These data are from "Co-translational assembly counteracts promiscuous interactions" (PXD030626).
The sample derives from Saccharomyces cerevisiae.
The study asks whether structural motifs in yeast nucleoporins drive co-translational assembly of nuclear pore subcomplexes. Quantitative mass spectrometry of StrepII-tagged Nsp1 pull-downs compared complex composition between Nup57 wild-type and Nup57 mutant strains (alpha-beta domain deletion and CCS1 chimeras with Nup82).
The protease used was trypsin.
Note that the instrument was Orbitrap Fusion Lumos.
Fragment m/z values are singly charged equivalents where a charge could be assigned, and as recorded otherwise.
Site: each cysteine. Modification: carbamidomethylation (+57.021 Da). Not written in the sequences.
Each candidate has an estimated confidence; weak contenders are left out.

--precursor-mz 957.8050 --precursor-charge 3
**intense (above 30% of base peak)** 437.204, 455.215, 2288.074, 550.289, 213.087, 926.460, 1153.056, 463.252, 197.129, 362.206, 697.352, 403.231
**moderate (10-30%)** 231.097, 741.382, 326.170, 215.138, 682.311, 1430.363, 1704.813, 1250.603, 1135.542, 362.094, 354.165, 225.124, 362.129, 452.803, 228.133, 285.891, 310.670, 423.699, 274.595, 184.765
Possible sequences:
* [Gln->pyro-Glu]-QIETIQADLNHVTEELQTQYATSQK	high, 90%
Modifications: cyclisation to pyroglutamate on the N-terminus
Elemental formula: C123H195N33O46
Error: -0.1 ppm
Intensity explained: 60%
Cleavages seen: 8 of 24
Source protein: Structural maintenance of chromosomes protein 2 (SMC2, P38989)
Position in protein: 689-713
Residues whose order the peaks leave open: Q1-I2, I5-E15, L16-Q17, T18-Q19, Y20-A21, S23-K25
Assignments: 197.129: a2, 213.087: internal ET-H2O, 215.138: internal TI, 225.124: b2, 228.133: internal LN, 231.097: internal ET, 326.170: a3, 354.165: b3, 362.206: y3, 437.204: b4-H2O, 455.215: b4, 463.252: y4, 550.289: b5-H2O, 697.352: y6, 926.460: y8, 1704.813: b15